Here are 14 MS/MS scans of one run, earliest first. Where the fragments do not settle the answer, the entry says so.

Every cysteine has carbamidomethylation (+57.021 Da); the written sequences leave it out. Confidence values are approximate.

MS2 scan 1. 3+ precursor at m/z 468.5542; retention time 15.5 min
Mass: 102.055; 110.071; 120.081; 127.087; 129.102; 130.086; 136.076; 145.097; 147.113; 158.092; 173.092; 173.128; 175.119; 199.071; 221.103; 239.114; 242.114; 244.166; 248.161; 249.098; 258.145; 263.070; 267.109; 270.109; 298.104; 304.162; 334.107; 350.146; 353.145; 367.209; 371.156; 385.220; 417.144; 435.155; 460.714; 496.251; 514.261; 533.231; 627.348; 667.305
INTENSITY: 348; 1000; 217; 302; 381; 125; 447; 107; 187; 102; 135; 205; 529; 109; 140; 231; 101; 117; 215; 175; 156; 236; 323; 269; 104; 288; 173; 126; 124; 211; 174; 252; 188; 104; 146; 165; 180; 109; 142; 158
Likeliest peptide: M(ox)DATVNELEHTK - high, 99%
Mods: oxidation on M1
Calculated mass: 1402.6398 Da
Mass error: +0.7 ppm
Precursor neutral mass: 1402.641 Da
Order not fixed by the main ion series: M1-D2, V5-E7
Fragment ions:
m/z 102.055: imm(E)
m/z 110.071: imm(H)
m/z 129.102: y1-18
m/z 130.086: y1-17
m/z 147.113: y1
m/z 199.071: b2-64
m/z 248.161: y2
m/z 263.070: b2
m/z 270.109: b3-64
m/z 334.107: b3
m/z 367.209: y3-18
m/z 371.156: b4-64
m/z 385.220: y3
m/z 417.144: b4-18
m/z 435.155: b4
m/z 496.251: y4-18
m/z 514.261: y4
m/z 627.348: y5

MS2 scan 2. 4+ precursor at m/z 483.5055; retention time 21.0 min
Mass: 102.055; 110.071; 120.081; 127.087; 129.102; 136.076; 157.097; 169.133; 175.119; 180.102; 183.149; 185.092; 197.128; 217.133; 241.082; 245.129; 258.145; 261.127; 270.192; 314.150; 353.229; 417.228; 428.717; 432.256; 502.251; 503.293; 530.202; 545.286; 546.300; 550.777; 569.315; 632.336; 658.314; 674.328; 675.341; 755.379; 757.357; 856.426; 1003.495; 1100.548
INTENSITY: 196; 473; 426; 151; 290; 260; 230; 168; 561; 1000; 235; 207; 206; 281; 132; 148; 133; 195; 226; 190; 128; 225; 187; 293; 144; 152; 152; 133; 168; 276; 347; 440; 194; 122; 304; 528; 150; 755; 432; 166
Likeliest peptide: RLM(ox)QELNDERLLEQK - fairly high, 90%
Mods: oxidation on M3
Calculated mass: 1929.9942 Da
Mass error: -0.7 ppm
Precursor neutral mass: 1929.993 Da
Order not fixed by the main ion series: R1-L2, L6-K15
Fragment ions:
m/z 102.055: imm(E)
m/z 127.087: b2-17^2
m/z 129.102: y1-18
m/z 258.145: y2-17
m/z 270.192: b2
m/z 353.229: b3-64
m/z 417.228: b3
m/z 545.286: b4
m/z 674.328: b5

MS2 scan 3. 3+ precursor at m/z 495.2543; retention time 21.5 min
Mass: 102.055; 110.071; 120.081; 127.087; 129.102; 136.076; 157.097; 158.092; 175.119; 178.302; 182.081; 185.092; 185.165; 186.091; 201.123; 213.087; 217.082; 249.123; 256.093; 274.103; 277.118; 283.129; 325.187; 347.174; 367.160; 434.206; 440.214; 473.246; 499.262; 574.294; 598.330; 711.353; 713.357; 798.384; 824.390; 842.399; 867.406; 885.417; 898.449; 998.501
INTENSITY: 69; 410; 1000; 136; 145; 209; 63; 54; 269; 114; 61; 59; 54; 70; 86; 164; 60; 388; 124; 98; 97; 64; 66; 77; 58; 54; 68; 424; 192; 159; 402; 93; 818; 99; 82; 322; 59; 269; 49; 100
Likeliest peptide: VGTDLLSSHTPGSGR - high, 99%
Mods: none
Calculated mass: 1482.7427 Da
Mass error: -1.1 ppm
Precursor neutral mass: 1482.741 Da
Order not fixed by the main ion series: V1-G2, T3-L5, P11-G14
Fragment ions:
m/z 110.071: imm(H)
m/z 129.102: a2
m/z 157.097: b2
m/z 158.092: y1-17
m/z 175.119: y1
m/z 256.093: int GTD-18
m/z 274.103: int GTD
m/z 347.174: y7-18^2
m/z 434.206: y9-18^2
m/z 473.246: y5
m/z 574.294: y6
m/z 711.353: y7
m/z 798.384: y8
m/z 867.406: y9-18
m/z 885.417: y9
m/z 998.501: y10

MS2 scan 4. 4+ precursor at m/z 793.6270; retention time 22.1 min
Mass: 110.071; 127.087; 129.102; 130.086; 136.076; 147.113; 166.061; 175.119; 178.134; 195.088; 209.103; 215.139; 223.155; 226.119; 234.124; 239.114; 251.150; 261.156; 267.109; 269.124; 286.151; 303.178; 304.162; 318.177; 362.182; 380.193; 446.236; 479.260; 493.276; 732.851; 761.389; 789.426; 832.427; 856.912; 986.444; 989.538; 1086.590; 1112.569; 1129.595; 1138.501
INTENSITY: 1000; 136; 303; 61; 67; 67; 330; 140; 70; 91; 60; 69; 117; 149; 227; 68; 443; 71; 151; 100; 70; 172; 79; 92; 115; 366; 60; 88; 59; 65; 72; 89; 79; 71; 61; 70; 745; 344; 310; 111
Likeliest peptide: IHEIVHM(ox)EDRIHDAIAHGYVEDEQGNK - fairly high, 90%
Mods: oxidation on M7
Calculated mass: 3170.4840 Da
Mass error: -1.6 ppm
Precursor neutral mass: 3170.479 Da
Order not fixed by the main ion series: I1-H2, V5-A14, I15-H17, G18-E23
Fragment ions:
m/z 110.071: imm(H)
m/z 129.102: y1-18
m/z 130.086: y1-17
m/z 136.076: imm(Y)
m/z 147.113: y1
m/z 223.155: a2
m/z 251.150: b2
m/z 261.156: y2
m/z 318.177: y3
m/z 362.182: b3-18
m/z 380.193: b3
m/z 446.236: y4
m/z 479.260: int HEIV
m/z 493.276: b4
m/z 856.912: b14^2
m/z 1138.501: y10

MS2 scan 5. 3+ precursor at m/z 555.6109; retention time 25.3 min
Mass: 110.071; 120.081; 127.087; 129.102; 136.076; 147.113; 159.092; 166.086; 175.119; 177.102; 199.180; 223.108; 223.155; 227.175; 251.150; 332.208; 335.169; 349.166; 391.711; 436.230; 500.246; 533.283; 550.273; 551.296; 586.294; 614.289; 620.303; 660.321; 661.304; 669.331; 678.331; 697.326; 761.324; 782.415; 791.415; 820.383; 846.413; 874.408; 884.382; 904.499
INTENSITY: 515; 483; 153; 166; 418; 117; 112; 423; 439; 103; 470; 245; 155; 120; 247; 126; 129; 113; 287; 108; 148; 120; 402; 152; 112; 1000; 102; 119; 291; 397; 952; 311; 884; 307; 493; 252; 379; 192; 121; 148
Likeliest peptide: LRDDGGM(ox)ILQNNFR - high, 99%
Mods: oxidation on M7
Calculated mass: 1663.8100 Da
Mass error: +0.5 ppm
Precursor neutral mass: 1663.811 Da
Order not fixed by the main ion series: L1-D4, N12-F13
Fragment ions:
m/z 120.081: imm(F)
m/z 127.087: b2-17^2
m/z 175.119: y1
m/z 199.180: int IL-28
m/z 227.175: int IL
m/z 436.230: y3
m/z 500.246: b4
m/z 550.273: y4
m/z 586.294: a6
m/z 614.289: b6
m/z 661.304: y5-17
m/z 678.331: y5
m/z 697.326: b7-64
m/z 761.324: b7
m/z 791.415: y6
m/z 846.413: a8
m/z 874.408: b8
m/z 904.499: y7

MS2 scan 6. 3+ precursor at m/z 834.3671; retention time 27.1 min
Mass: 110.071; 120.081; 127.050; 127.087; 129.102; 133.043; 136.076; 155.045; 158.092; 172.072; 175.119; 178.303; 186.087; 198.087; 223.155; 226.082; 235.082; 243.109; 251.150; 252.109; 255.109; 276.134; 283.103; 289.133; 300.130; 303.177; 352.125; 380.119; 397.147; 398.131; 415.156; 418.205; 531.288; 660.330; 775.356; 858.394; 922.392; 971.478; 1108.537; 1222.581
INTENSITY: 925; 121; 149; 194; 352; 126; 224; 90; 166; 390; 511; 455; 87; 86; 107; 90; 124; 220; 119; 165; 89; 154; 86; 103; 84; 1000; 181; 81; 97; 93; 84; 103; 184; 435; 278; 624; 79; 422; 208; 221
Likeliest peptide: GNAGNCKDGGNAVNHLM(ox)DELDAGR - fairly high, 90%
Mods: oxidation on M17
Calculated mass: 2500.0819 Da
Mass error: -1.0 ppm
Precursor neutral mass: 2500.079 Da
Order not fixed by the main ion series: G1-N2, N5-L16, A22-G23
Fragment ions:
m/z 110.071: imm(H)
m/z 133.043: imm(C(cam))
m/z 155.045: b2-17
m/z 158.092: y1-17
m/z 172.072: b2
m/z 175.119: y1
m/z 186.087: int NA
m/z 223.155: int HL-28
m/z 226.082: b3-17
m/z 243.109: b3
m/z 251.150: int HL
m/z 252.109: int NH
m/z 283.103: b4-17
m/z 289.133: int CK
m/z 300.130: b4
m/z 303.177: y3
m/z 397.147: b5-17
m/z 418.205: y4
m/z 531.288: y5
m/z 660.330: y6
m/z 775.356: y7
m/z 858.394: y8-64
m/z 922.392: y8
m/z 971.478: y9-64
m/z 1108.537: y10-64
m/z 1222.581: y11-64

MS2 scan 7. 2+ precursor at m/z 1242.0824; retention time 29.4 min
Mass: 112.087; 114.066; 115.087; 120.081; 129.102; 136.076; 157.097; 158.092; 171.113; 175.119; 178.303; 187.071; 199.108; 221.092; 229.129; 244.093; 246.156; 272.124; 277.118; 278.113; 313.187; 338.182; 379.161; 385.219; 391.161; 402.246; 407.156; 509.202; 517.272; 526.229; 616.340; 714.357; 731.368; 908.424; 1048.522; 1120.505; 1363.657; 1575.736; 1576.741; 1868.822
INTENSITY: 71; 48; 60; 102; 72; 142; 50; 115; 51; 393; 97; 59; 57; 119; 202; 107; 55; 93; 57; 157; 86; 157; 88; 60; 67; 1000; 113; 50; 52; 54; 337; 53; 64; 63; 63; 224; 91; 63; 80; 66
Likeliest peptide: YGGEFPTRPDNKNFEDVDGVAR - high, 99%
Mods: none
Calculated mass: 2482.1513 Da
Mass error: -0.4 ppm
Precursor neutral mass: 2482.150 Da
Order not fixed by the main ion series: Y1-G2, F5-R8, P9-D10, N11-E15, G19-V20
Fragment ions:
m/z 112.087: imm(R-17)
m/z 120.081: imm(F)
m/z 129.102: int GV-28
m/z 136.076: imm(Y)
m/z 157.097: int GV
m/z 158.092: y1-17
m/z 171.113: int VA
m/z 175.119: y1
m/z 187.071: int GE
m/z 199.108: int PT
m/z 221.092: b2
m/z 229.129: y2-17
m/z 244.093: int GGE
m/z 246.156: y2
m/z 272.124: int VDG
m/z 277.118: int EF
m/z 278.113: b3
m/z 379.161: a4
m/z 385.219: y4-17
m/z 391.161: int NFE
m/z 402.246: y4
m/z 407.156: b4
m/z 517.272: y5
m/z 616.340: y6
m/z 731.368: y7
m/z 908.424: b8
m/z 1120.505: b10
m/z 1363.657: y12
m/z 1575.736: y14
m/z 1576.741: y14 iso1

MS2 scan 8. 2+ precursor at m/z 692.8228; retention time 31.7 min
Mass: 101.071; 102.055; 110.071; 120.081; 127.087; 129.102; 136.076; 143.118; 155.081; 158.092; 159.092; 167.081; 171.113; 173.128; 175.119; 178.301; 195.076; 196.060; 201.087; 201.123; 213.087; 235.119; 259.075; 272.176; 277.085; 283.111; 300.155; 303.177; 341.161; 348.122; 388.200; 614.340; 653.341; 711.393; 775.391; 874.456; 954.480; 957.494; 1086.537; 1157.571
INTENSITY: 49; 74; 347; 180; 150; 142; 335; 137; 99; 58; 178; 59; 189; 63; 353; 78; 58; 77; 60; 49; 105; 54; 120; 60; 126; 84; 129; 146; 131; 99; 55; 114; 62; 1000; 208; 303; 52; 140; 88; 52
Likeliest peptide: VAEM(ox)YPGWIM(ox)R - fairly high, 85%
Mods: oxidation on M4 and oxidation on M10
Calculated mass: 1383.6315 Da
Mass error: -0.3 ppm
Precursor neutral mass: 1383.631 Da
Order not fixed by the main ion series: V1-A2, M4-Y5, P6-M10
Fragment ions:
m/z 102.055: imm(E)
m/z 136.076: imm(Y)
m/z 143.118: a2
m/z 158.092: y1-17
m/z 159.092: imm(W)
m/z 171.113: b2
m/z 175.119: y1
m/z 300.155: b3
m/z 341.161: int PGW
m/z 348.122: int AEM(ox)
m/z 388.200: y6^2
m/z 614.340: y5-64
m/z 711.393: y6-64
m/z 775.391: y6
m/z 874.456: y7-64

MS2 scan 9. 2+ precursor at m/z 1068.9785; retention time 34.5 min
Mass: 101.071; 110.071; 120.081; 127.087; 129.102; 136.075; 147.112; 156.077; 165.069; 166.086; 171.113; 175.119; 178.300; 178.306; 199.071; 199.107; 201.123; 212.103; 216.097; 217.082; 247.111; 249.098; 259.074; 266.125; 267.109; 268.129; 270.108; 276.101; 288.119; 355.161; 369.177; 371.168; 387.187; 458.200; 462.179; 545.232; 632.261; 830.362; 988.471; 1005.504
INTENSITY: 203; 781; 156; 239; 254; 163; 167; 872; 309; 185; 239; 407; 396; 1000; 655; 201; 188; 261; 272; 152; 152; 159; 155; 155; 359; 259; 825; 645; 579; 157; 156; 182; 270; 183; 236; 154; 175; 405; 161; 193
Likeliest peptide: DTAVM(ox)QWAVTSTPTSSSSQH - fairly high, 90%
Mods: oxidation on M5
Calculated mass: 2135.9430 Da
Mass error: -0.2 ppm
Precursor neutral mass: 2135.942 Da
Order not fixed by the main ion series: D1-T2, M5-T12, P13-T14, S18-Q19
Fragment ions:
m/z 101.071: imm(Q)
m/z 110.071: imm(H)
m/z 156.077: y1
m/z 171.113: int AV
m/z 199.071: b2-18
m/z 199.107: int TP
m/z 201.123: int VT
m/z 216.097: int SQ
m/z 217.082: b2
m/z 247.111: int VM(ox)
m/z 266.125: y2-18
m/z 267.109: y2-17
m/z 270.108: b3-18
m/z 276.101: int M(ox)Q
m/z 288.119: b3
m/z 369.177: b4-18
m/z 371.168: y3
m/z 387.187: b4
m/z 458.200: y4
m/z 462.179: int M(ox)QW
m/z 545.232: y5
m/z 632.261: y6
m/z 830.362: y8

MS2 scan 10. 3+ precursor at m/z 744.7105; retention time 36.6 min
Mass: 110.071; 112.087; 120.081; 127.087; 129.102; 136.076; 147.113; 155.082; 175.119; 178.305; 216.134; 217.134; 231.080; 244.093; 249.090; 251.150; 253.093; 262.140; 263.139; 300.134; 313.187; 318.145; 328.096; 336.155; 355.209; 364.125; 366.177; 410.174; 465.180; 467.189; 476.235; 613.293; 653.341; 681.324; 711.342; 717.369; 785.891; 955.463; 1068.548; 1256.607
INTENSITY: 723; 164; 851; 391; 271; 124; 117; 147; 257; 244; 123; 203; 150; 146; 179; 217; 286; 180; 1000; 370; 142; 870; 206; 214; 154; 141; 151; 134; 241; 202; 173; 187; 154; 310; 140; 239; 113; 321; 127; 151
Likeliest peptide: FGPPFPIRNDDIHLHDVDK - fairly high, 90%
Mods: none
Calculated mass: 2231.1124 Da
Mass error: -1.2 ppm
Precursor neutral mass: 2231.110 Da
Order not fixed by the main ion series: F1-D11, I12-L14, D16-V17
Fragment ions:
m/z 110.071: imm(H)
m/z 112.087: imm(R-17)
m/z 120.081: imm(F)
m/z 129.102: y1-18
m/z 147.113: y1
m/z 262.140: y2
m/z 366.177: int DIH
m/z 467.189: int HDVD
m/z 476.235: y4
m/z 613.293: y5
m/z 711.342: int PIRNDD
m/z 1256.607: b11

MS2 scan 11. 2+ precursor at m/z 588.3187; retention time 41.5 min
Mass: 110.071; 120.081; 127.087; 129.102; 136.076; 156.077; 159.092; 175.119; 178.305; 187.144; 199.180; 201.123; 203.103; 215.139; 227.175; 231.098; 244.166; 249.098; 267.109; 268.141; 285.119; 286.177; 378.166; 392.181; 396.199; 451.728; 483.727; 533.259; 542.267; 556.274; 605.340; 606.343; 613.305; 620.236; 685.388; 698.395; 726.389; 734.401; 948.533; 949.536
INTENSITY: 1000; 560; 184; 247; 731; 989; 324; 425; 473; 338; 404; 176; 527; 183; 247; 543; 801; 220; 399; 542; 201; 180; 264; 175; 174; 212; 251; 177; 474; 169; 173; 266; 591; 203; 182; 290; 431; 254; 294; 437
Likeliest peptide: TEFLVNIDPK - fairly high, 90%
Mods: none
Calculated mass: 1174.6234 Da
Mass error: -0.5 ppm
Precursor neutral mass: 1174.623 Da
Order not fixed by the main ion series: T1-E2, V5-D8, P9-K10
Fragment ions:
m/z 120.081: imm(F)
m/z 129.102: y1-18
m/z 203.103: a2
m/z 231.098: b2
m/z 244.166: y2
m/z 378.166: b3
m/z 685.388: y6

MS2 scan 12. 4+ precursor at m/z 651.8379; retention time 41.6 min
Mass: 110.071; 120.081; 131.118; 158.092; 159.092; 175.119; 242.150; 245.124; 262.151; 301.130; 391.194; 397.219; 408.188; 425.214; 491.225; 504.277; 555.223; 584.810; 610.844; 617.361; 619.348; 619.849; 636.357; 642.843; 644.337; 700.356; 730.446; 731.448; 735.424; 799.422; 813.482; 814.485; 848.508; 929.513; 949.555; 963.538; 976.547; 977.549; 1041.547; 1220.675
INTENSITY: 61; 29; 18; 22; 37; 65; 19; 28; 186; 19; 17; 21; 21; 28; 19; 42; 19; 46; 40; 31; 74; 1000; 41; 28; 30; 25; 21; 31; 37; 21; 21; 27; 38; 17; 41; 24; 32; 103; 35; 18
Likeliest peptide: LQVEHPITECITGVDLVHQM(ox)IR - low, 60%
Precursor neutral mass: 2603.322 Da
Fragment ions:
m/z 110.071: imm(H)
m/z 158.092: y1-17
m/z 175.119: y1
m/z 242.150: b2
m/z 610.844: y11-64^2
m/z 636.357: y5-64
m/z 642.843: y11^2
m/z 700.356: y5
m/z 735.424: y6-64
m/z 799.422: y6
m/z 848.508: y7-64
m/z 963.538: y8-64
m/z 1220.675: y11-64

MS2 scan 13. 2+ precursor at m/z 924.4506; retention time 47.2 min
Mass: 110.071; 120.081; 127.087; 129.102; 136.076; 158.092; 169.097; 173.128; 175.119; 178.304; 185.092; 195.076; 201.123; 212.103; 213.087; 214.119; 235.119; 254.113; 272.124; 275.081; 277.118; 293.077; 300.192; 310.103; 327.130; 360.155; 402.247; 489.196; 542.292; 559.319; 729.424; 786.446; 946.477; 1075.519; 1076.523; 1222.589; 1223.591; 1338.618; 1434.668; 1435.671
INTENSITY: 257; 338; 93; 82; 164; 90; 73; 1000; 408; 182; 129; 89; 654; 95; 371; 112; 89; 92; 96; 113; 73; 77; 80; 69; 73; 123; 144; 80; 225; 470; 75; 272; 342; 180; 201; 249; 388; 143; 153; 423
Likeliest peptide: SIVNPDFECGGLPSSLR - high, 99%
Mods: only the fixed ones
Calculated mass: 1846.8883 Da
Mass error: -0.9 ppm
Precursor neutral mass: 1846.887 Da
Order not fixed by the main ion series: S1-I2, P5-D6, G11-L12, P13-L16
Fragment ions:
m/z 120.081: imm(F)
m/z 158.092: y1-17
m/z 173.128: a2
m/z 175.119: y1
m/z 185.092: int PS
m/z 201.123: b2
m/z 212.103: int NP
m/z 213.087: int PD
m/z 214.119: int VN
m/z 254.113: int PSS-18
m/z 272.124: int PSS
m/z 275.081: int CGG
m/z 277.118: int FE
m/z 300.192: b3
m/z 327.130: int NPD
m/z 360.155: int PDF
m/z 489.196: int PDFE
m/z 542.292: y5-17
m/z 559.319: y5
m/z 729.424: y7
m/z 786.446: y8
m/z 946.477: y9
m/z 1075.519: y10
m/z 1076.523: y10 iso1
m/z 1222.589: y11
m/z 1434.668: y13

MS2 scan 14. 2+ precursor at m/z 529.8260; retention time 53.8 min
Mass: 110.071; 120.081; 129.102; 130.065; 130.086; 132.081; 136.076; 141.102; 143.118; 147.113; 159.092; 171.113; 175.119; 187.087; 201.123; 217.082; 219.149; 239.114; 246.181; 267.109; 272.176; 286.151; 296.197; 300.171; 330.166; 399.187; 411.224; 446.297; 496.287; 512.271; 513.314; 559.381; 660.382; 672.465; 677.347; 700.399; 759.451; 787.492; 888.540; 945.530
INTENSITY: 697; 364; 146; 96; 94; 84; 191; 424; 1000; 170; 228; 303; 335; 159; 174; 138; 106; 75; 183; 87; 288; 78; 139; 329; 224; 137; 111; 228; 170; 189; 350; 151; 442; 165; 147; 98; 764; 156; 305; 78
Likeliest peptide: AVTDLLSIVK - high, 99%
Mods: none
Calculated mass: 1057.6383 Da
Mass error: -0.8 ppm
Precursor neutral mass: 1057.637 Da
Order not fixed by the main ion series: A1-V2, S7-I8
Fragment ions:
m/z 129.102: y1-18
m/z 130.086: y1-17
m/z 143.118: a2
m/z 147.113: y1
m/z 171.113: b2
m/z 246.181: y2
m/z 330.166: int TDL
m/z 446.297: y4
m/z 559.381: y5
m/z 672.465: y6
m/z 787.492: y7
m/z 888.540: y8

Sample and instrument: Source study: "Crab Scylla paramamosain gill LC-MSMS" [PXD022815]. Organism of origin: Scylla paramamosain. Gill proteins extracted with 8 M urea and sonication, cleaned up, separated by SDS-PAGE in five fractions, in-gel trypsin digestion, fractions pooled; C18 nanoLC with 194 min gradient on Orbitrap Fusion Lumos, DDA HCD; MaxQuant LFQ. Proteins were subjected to digestion with trypsin. How were the spectra acquired? On Orbitrap Fusion Lumos, using HCD.